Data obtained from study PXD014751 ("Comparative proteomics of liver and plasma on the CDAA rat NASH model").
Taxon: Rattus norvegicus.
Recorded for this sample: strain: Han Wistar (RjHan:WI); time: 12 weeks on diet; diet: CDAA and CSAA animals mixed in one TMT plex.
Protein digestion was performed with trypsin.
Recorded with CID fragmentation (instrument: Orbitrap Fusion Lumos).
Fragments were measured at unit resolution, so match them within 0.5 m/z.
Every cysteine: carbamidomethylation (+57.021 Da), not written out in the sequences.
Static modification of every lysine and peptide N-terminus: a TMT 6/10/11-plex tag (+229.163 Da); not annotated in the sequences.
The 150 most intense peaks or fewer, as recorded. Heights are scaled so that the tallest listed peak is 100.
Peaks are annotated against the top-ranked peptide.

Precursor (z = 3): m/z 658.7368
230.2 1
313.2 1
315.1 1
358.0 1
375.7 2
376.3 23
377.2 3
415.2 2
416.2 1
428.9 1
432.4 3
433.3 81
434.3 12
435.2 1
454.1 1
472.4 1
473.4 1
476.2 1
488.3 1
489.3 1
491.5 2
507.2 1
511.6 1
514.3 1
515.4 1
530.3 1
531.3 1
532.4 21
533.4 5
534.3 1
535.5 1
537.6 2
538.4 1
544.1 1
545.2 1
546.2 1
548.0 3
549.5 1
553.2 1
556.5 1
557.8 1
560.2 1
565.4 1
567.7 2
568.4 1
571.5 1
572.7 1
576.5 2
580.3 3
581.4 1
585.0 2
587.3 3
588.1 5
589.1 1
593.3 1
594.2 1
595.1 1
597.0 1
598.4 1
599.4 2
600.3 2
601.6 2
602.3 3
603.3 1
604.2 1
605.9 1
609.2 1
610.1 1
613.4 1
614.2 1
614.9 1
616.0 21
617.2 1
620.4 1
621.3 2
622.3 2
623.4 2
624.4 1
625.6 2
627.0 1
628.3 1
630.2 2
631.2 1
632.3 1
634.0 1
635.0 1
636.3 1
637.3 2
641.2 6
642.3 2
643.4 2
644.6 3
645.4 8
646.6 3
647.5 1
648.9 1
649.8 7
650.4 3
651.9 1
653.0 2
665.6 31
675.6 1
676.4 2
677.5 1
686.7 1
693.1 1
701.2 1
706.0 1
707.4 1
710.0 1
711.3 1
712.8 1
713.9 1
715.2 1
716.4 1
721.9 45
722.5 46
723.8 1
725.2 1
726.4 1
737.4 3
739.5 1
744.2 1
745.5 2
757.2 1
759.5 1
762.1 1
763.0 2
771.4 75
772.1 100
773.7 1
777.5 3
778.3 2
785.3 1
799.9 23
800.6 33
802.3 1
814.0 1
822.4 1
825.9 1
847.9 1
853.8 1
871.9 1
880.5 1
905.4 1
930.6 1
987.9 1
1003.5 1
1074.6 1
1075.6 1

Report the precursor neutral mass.
1973.189 Da. Working: subtract the proton mass 1.00728 from the m/z, then multiply by 3.

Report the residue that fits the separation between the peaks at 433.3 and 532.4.
The residue matching the gap of 99.1 is valine (V), residue mass 99.1.

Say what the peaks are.
433.3: y(2) | 771.4: b(13)++ | 721.9: b(12)++ | 665.6: b(11)++ | 376.3: y(1) | 799.9: b(14)++ or y(14)++ | 532.4: y(3) | 616.0: b(10)++ | 434.3: y(2) isotope | 645.4: y(4) | 649.8: y(11)++ | 533.4: y(3) isotope | 777.5: b(5) | 587.3: b(9)++ | 646.6: y(4) isotope | 415.2: y(2)-H2O | 599.4: y(10)++ | 778.3: b(5) isotope

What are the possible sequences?
1. FVSITPAEVGVLVGK (0.99)

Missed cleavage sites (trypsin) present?
No missed sites.

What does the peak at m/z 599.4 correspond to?
m/z 599.4 is y(10)++: the last 10 residues (PAEVGVLVGK), charge 2+.

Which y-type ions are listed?
y1, y2, y3, y4, y10 and y11.

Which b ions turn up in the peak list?
b5, b9, b10, b11, b12 and b13.